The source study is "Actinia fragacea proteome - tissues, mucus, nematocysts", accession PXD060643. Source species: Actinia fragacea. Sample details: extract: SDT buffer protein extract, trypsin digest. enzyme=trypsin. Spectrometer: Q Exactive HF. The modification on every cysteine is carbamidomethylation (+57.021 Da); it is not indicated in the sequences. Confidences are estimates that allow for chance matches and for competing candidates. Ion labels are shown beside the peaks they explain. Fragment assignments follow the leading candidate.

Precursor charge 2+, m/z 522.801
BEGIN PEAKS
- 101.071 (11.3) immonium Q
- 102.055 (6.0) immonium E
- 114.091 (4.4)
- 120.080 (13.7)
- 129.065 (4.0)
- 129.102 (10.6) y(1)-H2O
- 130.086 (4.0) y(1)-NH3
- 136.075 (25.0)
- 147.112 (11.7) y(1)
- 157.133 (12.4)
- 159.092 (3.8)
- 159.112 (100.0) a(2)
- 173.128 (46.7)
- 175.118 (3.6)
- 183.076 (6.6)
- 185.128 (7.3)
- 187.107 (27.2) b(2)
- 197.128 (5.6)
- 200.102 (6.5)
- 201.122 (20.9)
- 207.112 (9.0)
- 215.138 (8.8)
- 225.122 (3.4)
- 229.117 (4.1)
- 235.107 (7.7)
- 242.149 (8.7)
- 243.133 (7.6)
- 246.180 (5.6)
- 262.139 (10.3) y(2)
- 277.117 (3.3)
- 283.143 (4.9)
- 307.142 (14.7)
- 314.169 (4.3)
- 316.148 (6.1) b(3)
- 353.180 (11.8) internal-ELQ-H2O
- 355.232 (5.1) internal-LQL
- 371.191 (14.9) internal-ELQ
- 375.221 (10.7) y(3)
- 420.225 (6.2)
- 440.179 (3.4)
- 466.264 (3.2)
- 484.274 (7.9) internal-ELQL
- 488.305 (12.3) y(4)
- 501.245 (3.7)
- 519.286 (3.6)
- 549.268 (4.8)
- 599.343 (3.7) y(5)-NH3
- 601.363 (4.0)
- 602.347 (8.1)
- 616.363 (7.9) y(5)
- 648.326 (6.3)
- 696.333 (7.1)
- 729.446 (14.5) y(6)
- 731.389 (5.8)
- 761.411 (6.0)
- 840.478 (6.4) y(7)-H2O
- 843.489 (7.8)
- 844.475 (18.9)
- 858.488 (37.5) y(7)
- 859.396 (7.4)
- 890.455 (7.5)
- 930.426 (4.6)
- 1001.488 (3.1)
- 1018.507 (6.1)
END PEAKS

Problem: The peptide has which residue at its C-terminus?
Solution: Lysine, symbol K.

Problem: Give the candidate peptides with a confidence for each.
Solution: SVELQLLDK (prob. 99%)
Likely also present: AQSFIQELESERK, charge 3, m/z 522.27; its peaks: 200.102 (b(2)) | 519.286 (y(4)) | 648.326 (y(5)) | 761.411 (y(6)) | 890.455 (y(7)) | 1018.507 (y(8))